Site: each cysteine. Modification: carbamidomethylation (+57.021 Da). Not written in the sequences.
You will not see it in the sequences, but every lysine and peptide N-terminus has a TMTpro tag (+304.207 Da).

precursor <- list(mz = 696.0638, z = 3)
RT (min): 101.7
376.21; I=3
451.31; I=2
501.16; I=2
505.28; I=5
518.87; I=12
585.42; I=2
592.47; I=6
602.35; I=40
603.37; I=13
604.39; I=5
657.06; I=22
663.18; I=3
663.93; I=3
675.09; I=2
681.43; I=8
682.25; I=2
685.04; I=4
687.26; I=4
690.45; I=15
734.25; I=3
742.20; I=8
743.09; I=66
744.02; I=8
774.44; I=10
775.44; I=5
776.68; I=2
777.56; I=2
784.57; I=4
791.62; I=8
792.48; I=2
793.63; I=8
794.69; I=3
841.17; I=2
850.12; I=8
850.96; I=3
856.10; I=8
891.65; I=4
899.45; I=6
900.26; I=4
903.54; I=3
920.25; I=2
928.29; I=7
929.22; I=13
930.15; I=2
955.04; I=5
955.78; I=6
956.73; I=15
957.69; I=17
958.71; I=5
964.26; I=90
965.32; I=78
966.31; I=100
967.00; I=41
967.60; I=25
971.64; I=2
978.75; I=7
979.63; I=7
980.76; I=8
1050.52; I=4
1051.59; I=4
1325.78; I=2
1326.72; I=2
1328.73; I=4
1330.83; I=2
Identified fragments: 743.09 (b8++); 602.35 (y5); 657.06 (b6++); 690.45 (precursor-H2O+++); 956.73 (b12++); 603.37 (y5 isotope); 518.87 (b4++); 774.44 (y7); 742.20 (y10++); 793.63 (b9++); 850.12 (b10++); 791.62 (y11++); 856.10 (y12++); 899.45 (b11++); 592.47 (b5++); 505.28 (b2); 775.44 (y7 isotope); 1050.52 (y9); 1051.59 (y9 isotope); 376.21 (b1); 903.54 (y8)
Best match: AEVKFEGDTLVNR (high)
PTMs: only the fixed ones
Chemical formula: C80[13C]14H154N20[15N]4O28
Calculated monoisotopic mass: 2085.1715 Da
Error: -0.9 ppm
Bonds covered: 11 of 12
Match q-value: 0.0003
Taxon: Aequorea victoria
Neutral mass: 2085.170 Da
Residues whose order the peaks leave open: G7-D8

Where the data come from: Taxon: Homo sapiens. Sample conditions: strain: HEK293A; material: cells; extract: streptavidin pulldown of biotinylated proteins; multiplexed conditions: Galphaq(Q209L)-TurboID, Galphaq(wild type)-TurboID, TurboID-CaaX control. The enzyme used for digestion was trypsin. How were the spectra acquired? On Orbitrap Fusion, using CID. The fragment scans are low resolution (about ±0.5 m/z).